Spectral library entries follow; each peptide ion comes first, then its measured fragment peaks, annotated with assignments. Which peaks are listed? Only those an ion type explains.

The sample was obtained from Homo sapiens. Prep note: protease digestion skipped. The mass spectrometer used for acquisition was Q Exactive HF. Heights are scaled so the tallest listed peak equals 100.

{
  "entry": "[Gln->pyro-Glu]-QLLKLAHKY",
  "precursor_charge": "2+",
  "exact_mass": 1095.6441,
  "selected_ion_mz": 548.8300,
  "masses": [84.045, 84.081, 86.097, 101.072, 101.108, 110.072, 136.076, 310.176, 322.189, 447.235, 450.282, 561.375, 579.384, 631.355, 787.482],
  "heights": [6, 56, 100, 6, 5, 27, 24, 15, 7, 8, 17, 9, 9, 7, 22],
  "ion": ["a1", "imm(K-NH3)", "imm(L/I)", "imm(Q)", "imm(K)", "imm(H)", "imm(Y)", "y2", "int. LAH", "y3", "int. KLAH", "b5-H2O", "b5", "y5", "b7"]
}
Conf.: almost certain